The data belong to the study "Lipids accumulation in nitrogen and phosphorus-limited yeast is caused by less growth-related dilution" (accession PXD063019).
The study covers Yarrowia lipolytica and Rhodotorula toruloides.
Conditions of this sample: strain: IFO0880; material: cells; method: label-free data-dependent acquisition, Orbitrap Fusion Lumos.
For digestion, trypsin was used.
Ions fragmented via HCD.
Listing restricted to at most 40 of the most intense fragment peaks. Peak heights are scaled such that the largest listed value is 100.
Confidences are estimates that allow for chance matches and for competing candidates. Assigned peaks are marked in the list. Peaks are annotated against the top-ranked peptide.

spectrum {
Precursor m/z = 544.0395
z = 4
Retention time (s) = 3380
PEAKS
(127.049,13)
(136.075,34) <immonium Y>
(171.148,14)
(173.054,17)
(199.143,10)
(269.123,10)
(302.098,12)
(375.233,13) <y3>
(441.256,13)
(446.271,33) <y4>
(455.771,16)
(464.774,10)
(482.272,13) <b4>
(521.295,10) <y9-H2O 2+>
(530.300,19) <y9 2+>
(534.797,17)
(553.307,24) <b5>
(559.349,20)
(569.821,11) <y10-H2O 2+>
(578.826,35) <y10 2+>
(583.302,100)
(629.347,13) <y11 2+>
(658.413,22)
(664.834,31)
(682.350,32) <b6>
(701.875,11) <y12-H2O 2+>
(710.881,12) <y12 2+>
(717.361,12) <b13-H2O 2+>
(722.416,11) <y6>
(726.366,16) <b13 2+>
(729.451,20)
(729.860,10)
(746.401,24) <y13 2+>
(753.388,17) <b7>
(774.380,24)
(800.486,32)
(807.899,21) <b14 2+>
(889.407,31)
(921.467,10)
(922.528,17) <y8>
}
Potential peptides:
- IRPDAEAYTPHTVYLAVTR - 99%
Molecular formula: C98H153N27O29 | Monoisotopic mass: 2172.1328 Da | Precursor error: -1.8 ppm | Cleavages seen: 12 of 18 | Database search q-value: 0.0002 | Measured neutral mass: 2172.129 Da | Residues whose order the peaks leave open: I1-D4, T12-V13, V17-R19